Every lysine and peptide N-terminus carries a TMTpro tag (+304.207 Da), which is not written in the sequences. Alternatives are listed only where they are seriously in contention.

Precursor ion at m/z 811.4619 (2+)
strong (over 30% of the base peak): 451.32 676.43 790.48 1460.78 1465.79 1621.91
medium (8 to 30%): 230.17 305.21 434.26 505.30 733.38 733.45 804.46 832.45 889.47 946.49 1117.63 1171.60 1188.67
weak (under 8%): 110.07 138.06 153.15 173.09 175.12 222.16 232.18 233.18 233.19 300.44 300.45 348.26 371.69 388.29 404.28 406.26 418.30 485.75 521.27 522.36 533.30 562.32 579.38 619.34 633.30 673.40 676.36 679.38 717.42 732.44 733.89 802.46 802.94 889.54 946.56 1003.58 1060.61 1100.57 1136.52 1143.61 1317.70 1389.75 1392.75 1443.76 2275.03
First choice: EAGGGGVGGPGAK [confident]
Mods: only the fixed ones
Formula: C57[13C]14H118N16[15N]4O22
Theoretical neutral mass: 1620.9081 Da
Precursor mass error: +0.7 ppm
Intensity explained: 63%
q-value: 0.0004
From protein: SERPINE1 mRNA-binding protein 1 (SERBP1, Q8NC51)
Location: 40-52
Taxon: Homo sapiens
Measured neutral mass: 1620.909 Da
Assignments: 451.32: y1 | 522.36: y2 | 579.38: y3 | 676.43: y4 | 733.45: y5 | 790.48: y6 | 889.54: y7 | 946.56: y8 | 1003.58: y9 | 1060.61: y10 | 1117.63: y11 | 1188.67: y12 | 434.26: b1 | 505.30: b2 | 562.32: b3 | 619.34: b4 | 676.36: b5 | 733.38: b6 | 832.45: b7 | 889.47: b8 | 946.49: b9 | 1100.57: b11 | 1171.60: b12 | 406.26: a1 | 804.46: a7 | 1143.61: a12 | 802.46: p-H2O 2+ | 1621.91: p | 305.21: tag ion

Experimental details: Sample organism: Homo sapiens. Peptides were produced with trypsin as the protease. Mass spectrometer: Q Exactive HF-X. The peak lists were processed by MaxQuant, which moves fragments of known charge to their 1+ m/z.